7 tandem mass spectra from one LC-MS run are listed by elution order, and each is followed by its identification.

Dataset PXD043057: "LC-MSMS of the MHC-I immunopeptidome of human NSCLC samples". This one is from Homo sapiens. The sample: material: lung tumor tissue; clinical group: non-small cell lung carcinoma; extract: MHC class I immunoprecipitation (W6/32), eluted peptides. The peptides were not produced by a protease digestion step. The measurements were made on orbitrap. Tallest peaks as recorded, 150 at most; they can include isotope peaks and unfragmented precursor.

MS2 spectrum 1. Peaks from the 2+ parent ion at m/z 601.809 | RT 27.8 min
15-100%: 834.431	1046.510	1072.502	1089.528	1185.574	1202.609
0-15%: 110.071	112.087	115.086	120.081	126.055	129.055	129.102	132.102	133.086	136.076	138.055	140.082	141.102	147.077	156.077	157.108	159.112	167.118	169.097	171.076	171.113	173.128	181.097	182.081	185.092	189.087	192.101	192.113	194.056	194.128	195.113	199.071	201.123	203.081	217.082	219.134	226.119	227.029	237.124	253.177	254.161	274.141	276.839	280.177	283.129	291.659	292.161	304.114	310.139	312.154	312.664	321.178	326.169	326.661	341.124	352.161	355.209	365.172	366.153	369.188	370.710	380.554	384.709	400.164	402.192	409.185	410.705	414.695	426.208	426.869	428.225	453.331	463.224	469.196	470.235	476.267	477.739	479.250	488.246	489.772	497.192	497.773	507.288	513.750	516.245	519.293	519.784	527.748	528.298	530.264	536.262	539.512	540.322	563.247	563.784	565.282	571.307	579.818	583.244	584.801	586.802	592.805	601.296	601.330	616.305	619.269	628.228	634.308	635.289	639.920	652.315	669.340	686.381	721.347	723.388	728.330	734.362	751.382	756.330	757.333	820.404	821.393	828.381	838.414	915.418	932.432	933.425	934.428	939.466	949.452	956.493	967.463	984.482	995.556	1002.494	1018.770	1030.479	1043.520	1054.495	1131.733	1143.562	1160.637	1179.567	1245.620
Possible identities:
* RPDGRSVSESL, probability 99%
Monoisotopic mass: 1201.6051 Da; Bond coverage: 10 of 10; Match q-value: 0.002; From protein: Nipped-B-like protein (NIPBL, Q6KC79); Order not shown by the fragments: none
Labelled peaks:
| m/z | ion |
|---|---|
| 132.102 | y1 |
| 219.134 | y2 |
| 834.431 | y8 |
| 949.452 | y9 |
| 1046.510 | y10 |
| 254.161 | b2 |
| 369.188 | b3 |
| 426.208 | b4 |
| 291.659 | b5++ |
| 669.340 | b6 |
| 384.709 | b7++ |
| 428.225 | b8++ |
| 984.482 | b9 |
| 536.262 | b10++ |
| 201.123 | y2-H2O |
| 932.432 | y9-NH3 |
| 352.161 | b3-NH3 |
| 409.185 | b4-NH3 |
| 565.282 | b5-NH3 |
| 652.315 | b6-NH3 |
| 326.169 | b6-H2O++ |
| 326.661 | b6-NH3++ |
| 751.382 | b7-NH3 |
| 838.414 | b8-NH3 |
| 967.463 | b9-NH3 |
| 1054.495 | b10-NH3 |
| 527.748 | b10-NH3++ |
| 956.493 | a9 |
| 592.805 | precursor-H2O++ |
| 1202.609 | precursor |
| 274.141 | int. SVS |
| 304.114 | int. SES |
| 112.087 | imm. R-NH3 |

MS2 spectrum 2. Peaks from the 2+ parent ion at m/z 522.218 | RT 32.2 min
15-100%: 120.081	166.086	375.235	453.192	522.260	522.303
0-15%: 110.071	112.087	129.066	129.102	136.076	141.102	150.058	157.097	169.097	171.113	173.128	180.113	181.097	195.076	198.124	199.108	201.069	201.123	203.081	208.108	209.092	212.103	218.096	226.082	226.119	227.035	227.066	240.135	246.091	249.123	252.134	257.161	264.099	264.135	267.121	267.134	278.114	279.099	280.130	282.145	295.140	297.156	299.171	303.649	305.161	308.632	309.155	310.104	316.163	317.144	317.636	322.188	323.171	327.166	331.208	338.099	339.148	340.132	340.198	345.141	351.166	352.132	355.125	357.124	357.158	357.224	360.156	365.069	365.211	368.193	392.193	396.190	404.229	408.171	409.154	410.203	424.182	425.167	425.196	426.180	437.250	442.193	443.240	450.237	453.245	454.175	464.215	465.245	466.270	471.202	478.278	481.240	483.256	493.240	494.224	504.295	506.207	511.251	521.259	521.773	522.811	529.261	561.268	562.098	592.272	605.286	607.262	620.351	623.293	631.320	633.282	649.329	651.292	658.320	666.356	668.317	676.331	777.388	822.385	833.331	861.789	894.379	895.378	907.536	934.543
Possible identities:
* [Gln->pyro-Glu]-QPMNPTQNM, probability 90%
Monoisotopic mass: 1042.4212 Da; Bond coverage: 5 of 8; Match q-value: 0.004; From protein: Caprin-1 (CAPRIN1, Q14444); Order not shown by the fragments: Q1-P2, P5-Q7
Labelled peaks:
| m/z | ion |
|---|---|
| 150.058 | y1 |
| 264.099 | y2 |
| 209.092 | b2 |
| 340.132 | b3 |
| 454.175 | b4 |
| 894.379 | b8 |
| 246.091 | y2-H2O |
| 181.097 | a2 |
| 426.180 | a4 |
| 895.378 | b8 isotope |
Likely interfering peptide: APAQPPSQTF [z=2] - y1 166.086, b2 169.097, b3 240.135, y2 267.134, b4 368.193, b5 465.245, b7 649.329, y6 676.331, b8 777.388

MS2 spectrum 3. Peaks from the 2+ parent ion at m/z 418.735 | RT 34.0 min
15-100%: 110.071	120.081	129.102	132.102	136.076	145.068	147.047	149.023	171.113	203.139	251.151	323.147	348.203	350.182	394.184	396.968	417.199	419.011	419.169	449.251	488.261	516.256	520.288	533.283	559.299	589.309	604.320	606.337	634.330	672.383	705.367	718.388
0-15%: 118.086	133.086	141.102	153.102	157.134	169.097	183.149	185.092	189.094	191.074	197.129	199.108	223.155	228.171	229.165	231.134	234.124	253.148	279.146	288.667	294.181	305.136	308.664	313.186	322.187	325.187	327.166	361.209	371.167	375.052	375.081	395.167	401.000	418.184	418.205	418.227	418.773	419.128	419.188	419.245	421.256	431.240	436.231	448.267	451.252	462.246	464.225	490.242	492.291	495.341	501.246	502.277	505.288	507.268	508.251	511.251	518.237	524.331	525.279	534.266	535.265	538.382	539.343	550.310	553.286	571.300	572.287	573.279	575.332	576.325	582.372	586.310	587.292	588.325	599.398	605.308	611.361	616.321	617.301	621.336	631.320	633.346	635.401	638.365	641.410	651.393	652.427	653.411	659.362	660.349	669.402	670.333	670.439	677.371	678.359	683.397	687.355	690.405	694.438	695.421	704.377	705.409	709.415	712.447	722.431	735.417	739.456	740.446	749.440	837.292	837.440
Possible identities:
* TPLHANAL, probability 99%
Monoisotopic mass: 835.4552 Da; Bond coverage: 7 of 7; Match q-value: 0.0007; From protein: DmX-like protein 1 (DMXL1, Q9Y485); Order not shown by the fragments: none
Labelled peaks:
| m/z | ion |
|---|---|
| 132.102 | y1 |
| 203.139 | y2 |
| 525.279 | y5 |
| 638.365 | y6 |
| 735.417 | y7 |
| 199.108 | b2 |
| 449.251 | b4 |
| 520.288 | b5 |
| 634.330 | b6 |
| 705.367 | b7 |
| 508.251 | y5-NH3 |
| 621.336 | y6-NH3 |
| 718.388 | y7-NH3 |
| 294.181 | b3-H2O |
| 431.240 | b4-H2O |
| 502.277 | b5-H2O |
| 616.321 | b6-H2O |
| 617.301 | b6-NH3 |
| 308.664 | b6-H2O++ |
| 687.355 | b7-H2O |
| 171.113 | a2 |
| 421.256 | a4 |
| 492.291 | a5 |
| 606.337 | a6 |
| 677.371 | a7 |
| 322.187 | int. LHA |
| 323.147 | int. HAN |
| 348.203 | int. PLH |
| 394.184 | int. HANA |
| 436.231 | int. LHAN |
| 533.283 | int. PLHAN |
| 604.320 | int. PLHANA |
| 110.071 | imm. H |

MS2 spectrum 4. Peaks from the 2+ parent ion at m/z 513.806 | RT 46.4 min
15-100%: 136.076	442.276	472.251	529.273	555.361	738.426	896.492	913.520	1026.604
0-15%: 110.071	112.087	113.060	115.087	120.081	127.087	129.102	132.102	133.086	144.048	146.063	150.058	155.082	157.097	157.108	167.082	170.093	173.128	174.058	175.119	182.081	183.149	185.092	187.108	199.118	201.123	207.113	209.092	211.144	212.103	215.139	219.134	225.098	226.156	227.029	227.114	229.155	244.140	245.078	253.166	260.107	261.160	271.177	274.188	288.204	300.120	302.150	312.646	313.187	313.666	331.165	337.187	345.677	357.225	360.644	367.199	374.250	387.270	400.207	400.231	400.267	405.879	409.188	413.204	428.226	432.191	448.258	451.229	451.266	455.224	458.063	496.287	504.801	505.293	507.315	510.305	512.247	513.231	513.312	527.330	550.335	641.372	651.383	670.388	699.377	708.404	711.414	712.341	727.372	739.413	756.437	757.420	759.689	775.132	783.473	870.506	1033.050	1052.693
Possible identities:
* RSIDGPIRL, probability 99%
Monoisotopic mass: 1025.5982 Da; Bond coverage: 8 of 8; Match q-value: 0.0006; From protein: Eukaryotic peptide chain release factor GTP-binding subunit ERF3B (GSPT2, Q8IYD1); Order not shown by the fragments: none
Labelled peaks:
| m/z | ion |
|---|---|
| 132.102 | y1 |
| 288.204 | y2 |
| 555.361 | y5 |
| 670.388 | y6 |
| 783.473 | y7 |
| 870.506 | y8 |
| 244.140 | b2 |
| 357.225 | b3 |
| 472.251 | b4 |
| 529.273 | b5 |
| 313.666 | b6++ |
| 739.413 | b7 |
| 448.258 | b8++ |
| 271.177 | y2-NH3 |
| 227.114 | b2-NH3 |
| 455.224 | b4-NH3 |
| 711.414 | a7 |
| 504.801 | precursor-H2O++ |
| 505.293 | precursor-NH3++ |
| 1026.604 | precursor |
| 112.087 | imm. R-NH3 |
Likely interfering peptide: QSCGTYLRV [z=2] - y2 274.188, y3 387.270, y4 550.335, y5 651.383, y6 708.404

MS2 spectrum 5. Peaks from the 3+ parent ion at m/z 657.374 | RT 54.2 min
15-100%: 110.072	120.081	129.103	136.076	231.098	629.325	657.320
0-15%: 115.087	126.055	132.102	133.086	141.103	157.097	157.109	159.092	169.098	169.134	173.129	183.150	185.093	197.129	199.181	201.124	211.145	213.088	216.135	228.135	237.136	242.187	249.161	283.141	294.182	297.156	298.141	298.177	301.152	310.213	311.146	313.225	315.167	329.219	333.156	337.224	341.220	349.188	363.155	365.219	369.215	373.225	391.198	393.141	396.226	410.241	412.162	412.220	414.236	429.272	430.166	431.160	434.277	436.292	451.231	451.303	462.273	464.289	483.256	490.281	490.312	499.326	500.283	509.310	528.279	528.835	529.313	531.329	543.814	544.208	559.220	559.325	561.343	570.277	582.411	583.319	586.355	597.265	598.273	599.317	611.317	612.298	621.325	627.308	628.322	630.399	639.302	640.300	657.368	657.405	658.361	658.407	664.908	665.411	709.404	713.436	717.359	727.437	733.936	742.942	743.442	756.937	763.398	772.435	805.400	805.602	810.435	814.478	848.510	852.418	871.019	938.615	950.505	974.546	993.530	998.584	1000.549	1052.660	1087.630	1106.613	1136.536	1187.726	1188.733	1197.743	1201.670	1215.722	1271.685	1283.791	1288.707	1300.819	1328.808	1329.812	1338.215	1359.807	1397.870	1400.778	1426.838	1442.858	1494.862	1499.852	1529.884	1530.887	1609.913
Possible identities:
* LKALRKLDNYLNSPLPD, probability 98%
Monoisotopic mass: 1969.0997 Da; Bond coverage: 10 of 16; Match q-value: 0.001; From protein: Chloride intracellular channel protein 6 (CLIC6, Q96NY7); Order not shown by the fragments: L1-K2, L4-R5, K6-D8, P14-L15, P16-D17
Labelled peaks:
| m/z | ion |
|---|---|
| 231.098 | y2 |
| 242.187 | b2 |
| 313.225 | b3 |
| 582.411 | b5 |
| 938.615 | b8 |
| 1052.660 | b9 |
| 1215.722 | b10 |
| 1328.808 | b11 |
| 664.908 | b11++ |
| 1442.858 | b12 |
| 1529.884 | b13 |
| 213.088 | y2-H2O |
| 756.937 | b13-NH3++ |
| 1609.913 | b14-NH3 |
| 1187.726 | a10 |
| 1300.819 | a11 |
| 297.156 | int. LNS-H2O |
| 298.177 | int. SPL |
| 315.167 | int. LNS |
| 391.198 | int. NYL |
| 393.141 | int. DNY |
| 412.220 | int. LNSP |
| 136.076 | imm. Y |
| 1188.733 | a10 isotope |
| 1329.812 | b11 isotope |
| 1530.887 | b13 isotope |

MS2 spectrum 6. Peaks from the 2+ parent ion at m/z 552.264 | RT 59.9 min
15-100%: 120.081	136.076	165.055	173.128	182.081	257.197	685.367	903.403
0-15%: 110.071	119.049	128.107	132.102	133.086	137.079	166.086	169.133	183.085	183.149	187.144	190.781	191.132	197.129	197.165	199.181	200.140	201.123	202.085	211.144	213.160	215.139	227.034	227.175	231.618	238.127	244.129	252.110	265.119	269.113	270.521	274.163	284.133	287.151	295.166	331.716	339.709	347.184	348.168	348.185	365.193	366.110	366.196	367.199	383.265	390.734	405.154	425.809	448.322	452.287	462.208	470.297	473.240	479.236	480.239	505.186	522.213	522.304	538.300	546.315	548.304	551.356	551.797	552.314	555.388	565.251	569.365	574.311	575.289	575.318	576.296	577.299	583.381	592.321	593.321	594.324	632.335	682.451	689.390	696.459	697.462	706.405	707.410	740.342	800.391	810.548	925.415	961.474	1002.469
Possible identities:
* TVCDFRLSY, probability 99%
Monoisotopic mass: 1102.5117 Da; Bond coverage: 7 of 8; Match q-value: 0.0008; From protein: 2-hydroxyacyl-CoA lyase 2 (ILVBL, A1L0T0); Order not shown by the fragments: R6-L7
Labelled peaks:
| m/z | ion |
|---|---|
| 182.081 | y1 |
| 269.113 | y2 |
| 538.300 | y4 |
| 685.367 | y5 |
| 800.391 | y6 |
| 903.403 | y7 |
| 1002.469 | y8 |
| 201.123 | b2 |
| 173.128 | a2 |
| 366.110 | int. CDF |
| 522.213 | int. CDFR |
| 120.081 | imm. F |
| 136.076 | imm. Y |
| 137.079 | imm. Y isotope |
| 183.085 | y1 isotope |

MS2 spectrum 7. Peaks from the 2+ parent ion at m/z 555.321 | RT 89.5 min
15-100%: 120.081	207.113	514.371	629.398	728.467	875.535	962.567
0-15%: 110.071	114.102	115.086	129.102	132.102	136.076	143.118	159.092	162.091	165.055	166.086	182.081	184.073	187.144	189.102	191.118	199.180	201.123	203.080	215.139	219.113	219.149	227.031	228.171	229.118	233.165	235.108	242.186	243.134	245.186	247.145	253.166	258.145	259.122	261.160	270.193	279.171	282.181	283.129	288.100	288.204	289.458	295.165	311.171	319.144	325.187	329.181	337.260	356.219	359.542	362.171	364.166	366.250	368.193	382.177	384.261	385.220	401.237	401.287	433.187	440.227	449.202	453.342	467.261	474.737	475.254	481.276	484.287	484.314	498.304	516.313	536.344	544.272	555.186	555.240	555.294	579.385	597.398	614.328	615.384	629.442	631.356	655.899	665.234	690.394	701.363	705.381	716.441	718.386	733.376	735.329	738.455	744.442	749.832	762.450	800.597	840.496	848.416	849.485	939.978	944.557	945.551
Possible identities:
* FSFVDLRLL, probability 99%
Monoisotopic mass: 1108.6281 Da; Bond coverage: 8 of 8; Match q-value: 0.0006; From protein: Collagen alpha-1(I) chain (COL1A1, P02452); Order not shown by the fragments: none
Labelled peaks:
| m/z | ion |
|---|---|
| 132.102 | y1 |
| 245.186 | y2 |
| 401.287 | y3 |
| 514.371 | y4 |
| 629.398 | y5 |
| 728.467 | y6 |
| 875.535 | y7 |
| 962.567 | y8 |
| 235.108 | b2 |
| 382.177 | b3 |
| 384.261 | y3-NH3 |
| 944.557 | y8-H2O |
| 364.166 | b3-H2O |
| 207.113 | a2 |
| 201.123 | int. DL-CO |
| 219.149 | int. FV-CO |
| 229.118 | int. DL |
| 247.145 | int. FV |
| 270.193 | int. LR |
| 362.171 | int. FVD |
| 385.220 | int. DLR |
| 449.202 | int. SFVD |
| 475.254 | int. FVDL |
| 484.287 | int. VDLR |
| 498.304 | int. DLRL |
| 120.081 | imm. F |